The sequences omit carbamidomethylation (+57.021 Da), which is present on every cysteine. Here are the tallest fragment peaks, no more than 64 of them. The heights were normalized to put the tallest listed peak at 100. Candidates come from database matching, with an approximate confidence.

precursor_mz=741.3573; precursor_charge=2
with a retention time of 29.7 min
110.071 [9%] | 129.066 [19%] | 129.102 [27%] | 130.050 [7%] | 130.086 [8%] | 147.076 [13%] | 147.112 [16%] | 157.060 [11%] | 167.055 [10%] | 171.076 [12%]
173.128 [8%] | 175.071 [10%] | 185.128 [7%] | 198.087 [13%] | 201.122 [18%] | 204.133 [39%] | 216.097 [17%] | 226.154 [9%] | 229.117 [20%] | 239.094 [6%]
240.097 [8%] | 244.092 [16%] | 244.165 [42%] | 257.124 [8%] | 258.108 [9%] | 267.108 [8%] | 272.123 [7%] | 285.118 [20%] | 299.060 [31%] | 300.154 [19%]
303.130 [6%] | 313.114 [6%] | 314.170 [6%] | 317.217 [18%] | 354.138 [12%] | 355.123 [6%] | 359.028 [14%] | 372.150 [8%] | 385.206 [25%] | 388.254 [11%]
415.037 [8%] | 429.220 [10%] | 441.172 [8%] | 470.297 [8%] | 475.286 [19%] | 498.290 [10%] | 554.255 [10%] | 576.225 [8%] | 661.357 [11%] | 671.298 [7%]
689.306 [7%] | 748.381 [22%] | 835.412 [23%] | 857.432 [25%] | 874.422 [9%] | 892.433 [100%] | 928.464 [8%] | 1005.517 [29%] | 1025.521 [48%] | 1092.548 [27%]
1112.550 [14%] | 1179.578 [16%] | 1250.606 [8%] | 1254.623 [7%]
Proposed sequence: GASSSSLGSSGESAIGK
Estimated probability: 99%
Mods: none
Calculated monoisotopic mass: 1480.7005 Da
Precursor error: -0.3 ppm
Backbone bonds with an ion: 13 of 16
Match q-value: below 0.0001
Protein: PAN2-PAN3 deadenylation complex catalytic subunit PAN2 (PAN2, A0A671U3Q6)
Protein positions: 643-659
Species: Sparus aurata
Order not fixed by the main ion series: G1-A2, S10-E12
Peak labels: 129.066: b2; 129.102: y1-18; 130.086: y1-17; 147.076: internal-SS-28; 147.112: y1; 157.060: internal-SS-18; 173.128: internal-SL-28; 175.071: internal-SS; 185.128: internal-AI; 198.087: b3-18; 201.122: internal-SL; 204.133: y2; 216.097: b3; 285.118: b4-18; 303.130: b4; 317.217: y3; 372.150: b5-18; 388.254: y4; 475.286: y5; 748.381: y8; 835.412: y9; 874.422: y10-18; 892.433: y10; 1005.517: y11; 1092.548: y12; 1179.578: y13

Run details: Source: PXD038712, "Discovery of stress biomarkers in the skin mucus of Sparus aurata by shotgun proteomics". Species sampled: Sparus aurata. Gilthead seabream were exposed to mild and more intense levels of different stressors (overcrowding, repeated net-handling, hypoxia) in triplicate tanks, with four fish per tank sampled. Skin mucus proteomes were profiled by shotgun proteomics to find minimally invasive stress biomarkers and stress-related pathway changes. Conditions of this sample: material: skin mucus; treatment: hypoxia. Peptides were produced with trypsin as the protease. The experiment used Q Exactive as its mass spectrometer.